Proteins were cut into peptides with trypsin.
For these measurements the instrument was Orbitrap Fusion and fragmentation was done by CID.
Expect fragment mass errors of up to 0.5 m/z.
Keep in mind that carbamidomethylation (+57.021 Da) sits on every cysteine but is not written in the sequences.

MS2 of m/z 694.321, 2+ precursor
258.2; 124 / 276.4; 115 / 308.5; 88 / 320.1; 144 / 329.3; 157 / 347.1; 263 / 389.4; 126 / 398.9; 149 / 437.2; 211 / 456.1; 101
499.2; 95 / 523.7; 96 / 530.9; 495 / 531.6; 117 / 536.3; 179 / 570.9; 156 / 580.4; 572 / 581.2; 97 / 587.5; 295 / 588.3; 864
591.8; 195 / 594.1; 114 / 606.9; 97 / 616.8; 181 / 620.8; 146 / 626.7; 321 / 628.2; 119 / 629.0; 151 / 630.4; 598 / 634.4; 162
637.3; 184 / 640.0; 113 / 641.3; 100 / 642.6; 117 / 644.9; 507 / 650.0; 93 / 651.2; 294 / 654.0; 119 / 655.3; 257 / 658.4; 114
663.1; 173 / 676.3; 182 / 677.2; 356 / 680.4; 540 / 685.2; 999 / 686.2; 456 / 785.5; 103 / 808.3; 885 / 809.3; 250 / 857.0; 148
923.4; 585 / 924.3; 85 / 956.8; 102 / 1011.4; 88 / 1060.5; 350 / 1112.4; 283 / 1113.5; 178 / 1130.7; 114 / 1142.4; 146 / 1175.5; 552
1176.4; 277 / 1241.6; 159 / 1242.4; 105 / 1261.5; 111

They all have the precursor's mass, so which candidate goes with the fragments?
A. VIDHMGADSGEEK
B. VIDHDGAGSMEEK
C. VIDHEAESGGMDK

VIDHDGAGSMEEK, choice B. Looking at matched b and y ions, we get 10 for A, 15 for B and 9 for C.

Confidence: 99%
Matched peaks: 536.3 [y4], 680.4 [y6], 808.3 [y8], 923.4 [y9], 1060.5 [y10], 530.9 [y10++], 1175.5 [y11], 588.3 [y11++], 644.9 [y12++], 580.4 [b5], 637.3 [b6], 1112.4 [b11], 1241.6 [b12], 258.2 [y2-H2O], 685.2 [precursor-H2O++], 581.2 [b5 isotope], 809.3 [y8 isotope], 924.3 [y9 isotope], 1113.5 [b11 isotope], 1176.4 [y11 isotope], 1242.4 [b12 isotope]